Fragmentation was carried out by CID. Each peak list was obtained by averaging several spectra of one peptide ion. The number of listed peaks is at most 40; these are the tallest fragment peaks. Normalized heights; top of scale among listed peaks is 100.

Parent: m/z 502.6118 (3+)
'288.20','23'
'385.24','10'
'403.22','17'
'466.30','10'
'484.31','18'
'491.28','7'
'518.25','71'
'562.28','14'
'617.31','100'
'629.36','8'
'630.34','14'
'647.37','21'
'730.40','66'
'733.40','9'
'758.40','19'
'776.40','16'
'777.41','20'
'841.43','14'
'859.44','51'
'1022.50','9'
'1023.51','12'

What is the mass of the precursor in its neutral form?
The neutral mass is 1504.814 Da, from (m/z − 1.00728) × 3.

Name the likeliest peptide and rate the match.
TIGVLYELVDDIR, near certain, 99%

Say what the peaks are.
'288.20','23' y2
'385.24','10' n/a
'403.22','17' y3
'466.30','10' b5-H2O
'484.31','18' b5
'491.28','7' n/a
'518.25','71' y4
'562.28','14' n/a
'617.31','100' y5
'629.36','8' b6-H2O
'630.34','14' n/a
'647.37','21' b6
'730.40','66' y6
'733.40','9' n/a
'758.40','19' b7-H2O
'776.40','16' b7
'777.41','20' n/a
'841.43','14' y7-H2O
'859.44','51' y7
'1022.50','9' y8
'1023.51','12' n/a

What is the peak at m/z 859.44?
Identity of m/z 859.44: y7 - the last 7 residues (ELVDDIR), charge 1+.

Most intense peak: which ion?
m/z 617.31 is identified as y5, representing the last 5 residues (VDDIR), charge 1+.